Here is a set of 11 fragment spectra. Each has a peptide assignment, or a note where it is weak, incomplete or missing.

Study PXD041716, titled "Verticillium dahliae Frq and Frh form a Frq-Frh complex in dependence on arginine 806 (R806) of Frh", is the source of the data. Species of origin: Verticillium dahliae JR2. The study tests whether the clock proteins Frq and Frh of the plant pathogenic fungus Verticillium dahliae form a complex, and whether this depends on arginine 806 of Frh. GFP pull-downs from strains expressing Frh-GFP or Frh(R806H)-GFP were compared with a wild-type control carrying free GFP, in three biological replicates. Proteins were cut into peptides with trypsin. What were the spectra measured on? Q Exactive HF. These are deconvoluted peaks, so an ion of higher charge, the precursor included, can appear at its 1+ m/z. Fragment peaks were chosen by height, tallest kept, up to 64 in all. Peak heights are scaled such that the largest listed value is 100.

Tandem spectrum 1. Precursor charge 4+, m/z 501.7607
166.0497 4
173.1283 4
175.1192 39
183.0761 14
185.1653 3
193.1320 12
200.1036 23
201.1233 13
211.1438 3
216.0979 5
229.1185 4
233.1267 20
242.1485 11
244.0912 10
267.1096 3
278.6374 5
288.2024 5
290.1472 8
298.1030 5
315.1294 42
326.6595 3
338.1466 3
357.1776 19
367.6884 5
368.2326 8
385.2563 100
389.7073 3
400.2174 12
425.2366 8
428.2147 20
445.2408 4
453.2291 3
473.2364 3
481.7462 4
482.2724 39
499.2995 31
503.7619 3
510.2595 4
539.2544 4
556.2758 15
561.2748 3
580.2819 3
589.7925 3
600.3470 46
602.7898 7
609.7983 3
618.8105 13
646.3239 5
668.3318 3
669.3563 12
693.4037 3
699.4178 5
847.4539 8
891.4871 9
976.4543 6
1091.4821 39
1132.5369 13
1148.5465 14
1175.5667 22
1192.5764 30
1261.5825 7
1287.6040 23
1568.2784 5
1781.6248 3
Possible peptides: not identified

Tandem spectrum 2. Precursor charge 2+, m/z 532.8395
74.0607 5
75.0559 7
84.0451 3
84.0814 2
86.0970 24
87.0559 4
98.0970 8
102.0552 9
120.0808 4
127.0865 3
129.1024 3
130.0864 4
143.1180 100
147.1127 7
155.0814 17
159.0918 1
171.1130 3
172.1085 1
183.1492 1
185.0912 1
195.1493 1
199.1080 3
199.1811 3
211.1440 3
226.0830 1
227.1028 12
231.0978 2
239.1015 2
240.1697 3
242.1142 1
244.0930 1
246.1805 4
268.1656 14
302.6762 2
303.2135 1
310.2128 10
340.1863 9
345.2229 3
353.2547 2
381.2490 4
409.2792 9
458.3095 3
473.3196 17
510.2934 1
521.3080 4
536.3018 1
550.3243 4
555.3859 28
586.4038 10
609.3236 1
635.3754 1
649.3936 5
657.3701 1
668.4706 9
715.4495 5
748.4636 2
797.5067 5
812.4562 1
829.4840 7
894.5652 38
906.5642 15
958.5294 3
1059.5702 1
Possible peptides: unknown

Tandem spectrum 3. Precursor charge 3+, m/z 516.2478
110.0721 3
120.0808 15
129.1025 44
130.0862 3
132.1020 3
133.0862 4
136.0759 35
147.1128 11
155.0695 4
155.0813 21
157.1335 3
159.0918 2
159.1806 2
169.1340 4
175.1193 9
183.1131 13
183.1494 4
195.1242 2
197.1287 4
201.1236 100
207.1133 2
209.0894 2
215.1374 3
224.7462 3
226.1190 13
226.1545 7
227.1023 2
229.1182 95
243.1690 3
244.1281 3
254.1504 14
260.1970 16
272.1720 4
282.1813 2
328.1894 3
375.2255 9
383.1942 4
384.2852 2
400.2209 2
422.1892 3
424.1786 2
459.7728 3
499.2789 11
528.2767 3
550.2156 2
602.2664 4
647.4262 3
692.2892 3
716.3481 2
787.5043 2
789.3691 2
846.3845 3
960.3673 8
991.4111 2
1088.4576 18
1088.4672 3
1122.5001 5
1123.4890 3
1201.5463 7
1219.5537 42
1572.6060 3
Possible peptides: no reliable match

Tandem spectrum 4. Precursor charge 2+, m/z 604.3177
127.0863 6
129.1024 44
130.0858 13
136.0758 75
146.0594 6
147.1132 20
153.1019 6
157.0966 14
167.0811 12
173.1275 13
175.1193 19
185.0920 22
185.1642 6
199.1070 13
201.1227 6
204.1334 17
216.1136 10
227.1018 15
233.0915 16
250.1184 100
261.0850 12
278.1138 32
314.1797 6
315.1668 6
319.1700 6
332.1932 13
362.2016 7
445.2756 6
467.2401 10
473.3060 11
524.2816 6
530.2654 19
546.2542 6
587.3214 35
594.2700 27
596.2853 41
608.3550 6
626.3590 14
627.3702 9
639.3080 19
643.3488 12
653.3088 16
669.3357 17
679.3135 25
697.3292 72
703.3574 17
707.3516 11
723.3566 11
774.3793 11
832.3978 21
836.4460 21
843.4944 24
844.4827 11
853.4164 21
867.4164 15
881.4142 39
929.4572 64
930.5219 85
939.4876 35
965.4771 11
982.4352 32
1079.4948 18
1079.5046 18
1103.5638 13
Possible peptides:
1. NYSGAEIAGVVK [0.65]
2. something else [0.35]
Fragment annotation: 129.1024 y1-H2O, 130.0858 y1-NH3, 136.0758 immonium Y, 147.1132 y1, 250.1184 a2, 261.0850 b2-NH3, 278.1138 b2, 473.3060 y5, 843.4944 y9, 930.5219 y10

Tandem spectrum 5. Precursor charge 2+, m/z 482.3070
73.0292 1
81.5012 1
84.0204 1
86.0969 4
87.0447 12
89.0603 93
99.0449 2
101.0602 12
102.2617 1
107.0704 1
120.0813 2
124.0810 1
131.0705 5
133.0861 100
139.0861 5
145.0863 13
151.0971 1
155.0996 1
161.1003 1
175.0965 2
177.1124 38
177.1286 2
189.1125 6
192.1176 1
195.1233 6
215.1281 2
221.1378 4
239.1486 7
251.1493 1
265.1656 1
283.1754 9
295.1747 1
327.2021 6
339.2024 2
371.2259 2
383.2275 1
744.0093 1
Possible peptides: unknown

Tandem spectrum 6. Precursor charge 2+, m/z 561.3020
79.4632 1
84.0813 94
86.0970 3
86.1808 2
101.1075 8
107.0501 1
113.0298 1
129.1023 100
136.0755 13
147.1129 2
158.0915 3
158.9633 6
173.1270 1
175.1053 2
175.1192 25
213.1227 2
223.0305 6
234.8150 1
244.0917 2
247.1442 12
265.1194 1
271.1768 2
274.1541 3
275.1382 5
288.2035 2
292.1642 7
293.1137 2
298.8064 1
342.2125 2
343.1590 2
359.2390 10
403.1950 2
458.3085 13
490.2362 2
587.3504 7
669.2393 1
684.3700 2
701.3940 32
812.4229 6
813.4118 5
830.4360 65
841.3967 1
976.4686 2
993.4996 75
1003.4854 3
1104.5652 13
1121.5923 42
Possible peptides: no peptide assigned

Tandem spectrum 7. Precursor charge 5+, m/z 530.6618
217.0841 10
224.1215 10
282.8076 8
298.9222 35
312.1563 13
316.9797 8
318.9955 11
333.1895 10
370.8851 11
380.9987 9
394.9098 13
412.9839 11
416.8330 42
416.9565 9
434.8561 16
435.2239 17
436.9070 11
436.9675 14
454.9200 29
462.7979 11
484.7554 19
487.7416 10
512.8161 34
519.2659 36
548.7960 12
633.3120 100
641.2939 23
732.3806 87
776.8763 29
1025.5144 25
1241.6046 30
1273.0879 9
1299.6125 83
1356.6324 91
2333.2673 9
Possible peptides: not identified

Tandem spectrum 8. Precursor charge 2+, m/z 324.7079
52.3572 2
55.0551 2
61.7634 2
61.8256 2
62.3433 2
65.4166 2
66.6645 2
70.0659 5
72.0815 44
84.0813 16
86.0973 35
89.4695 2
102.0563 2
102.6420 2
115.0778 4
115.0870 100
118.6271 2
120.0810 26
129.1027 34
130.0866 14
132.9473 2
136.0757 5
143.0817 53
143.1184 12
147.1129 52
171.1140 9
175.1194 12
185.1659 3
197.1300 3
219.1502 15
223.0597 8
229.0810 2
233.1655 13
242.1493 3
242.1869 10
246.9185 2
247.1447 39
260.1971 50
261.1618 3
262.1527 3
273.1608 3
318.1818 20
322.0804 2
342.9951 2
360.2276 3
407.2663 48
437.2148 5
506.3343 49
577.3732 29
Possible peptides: unassigned

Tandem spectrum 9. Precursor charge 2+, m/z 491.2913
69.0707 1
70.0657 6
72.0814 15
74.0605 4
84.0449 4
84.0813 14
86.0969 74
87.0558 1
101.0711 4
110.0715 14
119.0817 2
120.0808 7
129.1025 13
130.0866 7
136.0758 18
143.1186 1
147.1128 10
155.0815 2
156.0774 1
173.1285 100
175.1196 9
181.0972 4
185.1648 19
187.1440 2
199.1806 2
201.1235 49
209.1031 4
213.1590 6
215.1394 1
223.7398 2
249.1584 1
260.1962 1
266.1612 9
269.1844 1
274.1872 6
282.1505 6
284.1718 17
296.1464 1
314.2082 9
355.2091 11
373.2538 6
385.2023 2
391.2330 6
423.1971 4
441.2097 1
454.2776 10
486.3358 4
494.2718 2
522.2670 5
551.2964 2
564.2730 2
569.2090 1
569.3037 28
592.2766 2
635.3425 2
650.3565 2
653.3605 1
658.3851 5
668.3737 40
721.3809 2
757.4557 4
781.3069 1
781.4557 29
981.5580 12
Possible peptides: unassigned

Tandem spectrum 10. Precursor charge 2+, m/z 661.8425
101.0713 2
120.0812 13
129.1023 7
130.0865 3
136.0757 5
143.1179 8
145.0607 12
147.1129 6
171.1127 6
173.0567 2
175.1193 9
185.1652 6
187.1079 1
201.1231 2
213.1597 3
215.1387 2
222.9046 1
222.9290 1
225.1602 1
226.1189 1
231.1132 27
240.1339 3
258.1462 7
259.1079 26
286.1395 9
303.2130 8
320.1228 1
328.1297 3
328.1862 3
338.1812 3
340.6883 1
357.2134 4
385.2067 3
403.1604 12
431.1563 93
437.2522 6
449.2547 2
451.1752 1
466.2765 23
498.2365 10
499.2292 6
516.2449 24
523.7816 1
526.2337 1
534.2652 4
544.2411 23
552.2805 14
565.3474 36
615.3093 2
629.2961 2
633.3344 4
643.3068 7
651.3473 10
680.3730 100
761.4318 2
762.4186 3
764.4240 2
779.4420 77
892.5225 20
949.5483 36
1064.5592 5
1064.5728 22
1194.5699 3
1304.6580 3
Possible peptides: no peptide assigned

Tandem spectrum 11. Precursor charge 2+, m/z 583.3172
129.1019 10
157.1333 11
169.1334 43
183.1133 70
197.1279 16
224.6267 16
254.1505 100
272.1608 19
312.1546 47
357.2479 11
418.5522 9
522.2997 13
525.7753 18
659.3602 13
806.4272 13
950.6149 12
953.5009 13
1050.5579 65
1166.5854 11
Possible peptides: unidentified